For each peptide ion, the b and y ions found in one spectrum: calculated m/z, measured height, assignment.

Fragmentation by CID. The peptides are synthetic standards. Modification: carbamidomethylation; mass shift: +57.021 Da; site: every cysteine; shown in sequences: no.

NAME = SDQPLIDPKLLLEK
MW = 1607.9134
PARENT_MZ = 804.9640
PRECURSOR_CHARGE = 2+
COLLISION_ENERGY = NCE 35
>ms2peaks
276.1554 / 2% "y2", 331.1248 / 3% "b3", 389.2395 / 4% "y3", 420.7813 / 1% "y7++", 428.1776 / 2% "b4", 502.3235 / 4% "y4",
534.8368 / 2% "y9++", 541.2617 / 8% "b5", 591.3788 / 3% "y10++", 610.8479 / 1% "b11++", 615.4076 / 3% "y5", 639.9052 / 46% "y11++",
654.3457 / 13% "b6", 667.3900 / 2% "b12++", 703.9345 / 17% "y12++", 731.9112 / 16% "b13++", 743.5026 / 2% "y6", 761.4480 / 2% "y13++",
769.3727 / 20% "b7", 840.5553 / 100% "y7", 955.5823 / 40% "y8", 1068.6664 / 19% "y9", 1107.6045 / 3% "b10", 1181.7504 / 6% "y10",
1220.6885 / 4% "b11", 1278.8031 / 31% "y11", 1333.7726 / 4% "b12", 1462.8152 / 3% "b13"
$$$$

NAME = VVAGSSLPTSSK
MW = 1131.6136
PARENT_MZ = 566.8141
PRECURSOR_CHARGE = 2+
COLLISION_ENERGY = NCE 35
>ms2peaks
199.1441 / 16% "b2", 270.1812 / 6% "b3", 321.1768 / 1% "y3", 327.2027 / 2% "b4", 414.2347 / 4% "b5", 467.7456 / 14% "y10++",
501.2667 / 4% "b6", 517.2798 / 6% "y11++", 519.2773 / 27% "y5", 614.3508 / 11% "b7", 632.3614 / 10% "y6", 719.3934 / 16% "y7",
806.4254 / 11% "y8", 863.4469 / 22% "y9", 899.4833 / 1% "b10", 934.4840 / 100% "y10", 986.5153 / 2% "b11"
$$$$

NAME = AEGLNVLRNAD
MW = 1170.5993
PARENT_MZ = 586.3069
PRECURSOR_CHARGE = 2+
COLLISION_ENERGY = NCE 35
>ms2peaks
201.0870 / 4% "b2", 205.0819 / 2% "y2", 258.1085 / 6% "b3", 319.1248 / 5% "y3", 344.1928 / 1% "y6++", 371.1925 / 6% "b4",
401.2143 / 1% "y7++", 427.2481 / 5% "b8++", 457.7563 / 3% "y8++", 475.2259 / 35% "y4", 484.2696 / 21% "b9++", 485.2354 / 4% "b5",
486.2671 / 6% "y9++", 519.7881 / 100% "b10++", 550.7884 / 2% "y10++", 687.3784 / 13% "y6", 697.3879 / 9% "b7", 801.4213 / 31% "y7",
853.4890 / 19% "b8", 914.5054 / 2% "y8", 967.5320 / 6% "b9", 971.5269 / 17% "y9"
$$$$

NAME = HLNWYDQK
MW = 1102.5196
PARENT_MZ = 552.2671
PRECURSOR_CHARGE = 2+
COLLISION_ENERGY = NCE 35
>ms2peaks
251.1503 / 26% "b2", 275.1714 / 24% "y2", 276.1399 / 2% "b4++", 365.1932 / 3% "b3", 390.1983 / 3% "y3", 714.3358 / 7% "b5",
739.3409 / 9% "y5", 829.3628 / 100% "b6", 853.3839 / 53% "y6", 957.4213 / 10% "b7", 966.4680 / 16% "y7"
$$$$

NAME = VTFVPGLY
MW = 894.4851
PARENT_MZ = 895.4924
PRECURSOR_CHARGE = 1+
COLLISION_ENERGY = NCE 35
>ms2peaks
295.1652 / 2% "y2", 447.2602 / 4% "b4", 449.2395 / 100% "y4", 548.3079 / 5% "y5", 601.3344 / 1% "b6", 695.3763 / 2% "y6",
714.4185 / 44% "b7"
$$$$

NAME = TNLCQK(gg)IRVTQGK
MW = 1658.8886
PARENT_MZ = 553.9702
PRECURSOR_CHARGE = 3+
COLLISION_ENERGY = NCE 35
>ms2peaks
216.0979 / 18% "b2", 217.1239 / 2% "y4++", 329.1819 / 8% "b3", 344.7086 / 9% "y6++", 401.2507 / 11% "y7++", 430.2082 / 1% "b6++",
433.2405 / 2% "y4", 489.2126 / 3% "b4", 522.3196 / 10% "y8++", 532.3090 / 4% "y5", 564.8008 / 2% "b8++", 586.3489 / 17% "y9++",
614.3350 / 1% "b9++", 664.8588 / 2% "b10++", 666.3643 / 100% "y10++", 722.9063 / 80% "y11++", 728.8881 / 3% "b11++", 757.3988 / 5% "b12++",
779.9277 / 5% "y12++"
$$$$

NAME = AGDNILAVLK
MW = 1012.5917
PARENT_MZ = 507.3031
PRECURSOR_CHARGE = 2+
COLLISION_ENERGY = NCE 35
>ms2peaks
147.1128 / 2% "y1", 244.0928 / 5% "b3", 260.1969 / 25% "y2", 358.1357 / 6% "b4", 359.2653 / 19% "y3", 430.3024 / 38% "y4",
443.2738 / 14% "y8++", 471.2198 / 35% "b5", 471.7846 / 9% "y9++", 543.3865 / 100% "y5", 584.3038 / 13% "b6", 655.3409 / 7% "b7",
656.4705 / 18% "y6", 754.4094 / 20% "b8", 770.5134 / 13% "y7", 867.4935 / 13% "b9", 885.5404 / 10% "y8", 942.5618 / 3% "y9"
$$$$